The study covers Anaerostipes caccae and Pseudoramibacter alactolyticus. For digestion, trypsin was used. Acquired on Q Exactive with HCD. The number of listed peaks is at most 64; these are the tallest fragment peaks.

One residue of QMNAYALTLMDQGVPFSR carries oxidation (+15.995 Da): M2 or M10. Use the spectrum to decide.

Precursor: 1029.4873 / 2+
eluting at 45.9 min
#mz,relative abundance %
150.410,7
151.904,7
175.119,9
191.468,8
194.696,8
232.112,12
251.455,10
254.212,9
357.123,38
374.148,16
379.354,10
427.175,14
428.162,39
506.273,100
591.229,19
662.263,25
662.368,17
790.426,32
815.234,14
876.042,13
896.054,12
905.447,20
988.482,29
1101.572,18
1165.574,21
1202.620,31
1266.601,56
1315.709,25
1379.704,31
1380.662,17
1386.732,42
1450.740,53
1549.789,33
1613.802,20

A modification at M10 accounts for y11 at 1266.601, y12 at 1379.704 and y13 at 1450.740, whereas one at M2 does not. Assigned site M10: QMNAYALTLM[+15.9949]DQGVPFSR.

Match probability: 0.90
Identified fragments:
| m/z | ion |
|---|---|
| 175.12 | y1 |
| 506.27 | y4 |
| 662.37 | y6 |
| 790.43 | y7 |
| 905.45 | y8 |
| 1165.57 | y10 |
| 1266.60 | y11 |
| 1379.70 | y12 |
| 1450.74 | y13 |
| 1613.80 | y14 |
| 374.15 | b3 |
| 1101.57 | y10-CH4SO |
| 1202.62 | y11-CH4SO |
| 1315.71 | y12-CH4SO |
| 1386.73 | y13-CH4SO |
| 357.12 | b3-NH3 |
| 427.18 | b4-H2O |
| 428.16 | b4-NH3 |
| 591.23 | b5-NH3 |
| 662.26 | b6-NH3 |
| 988.48 | b9-H2O |
| 232.11 | a2 |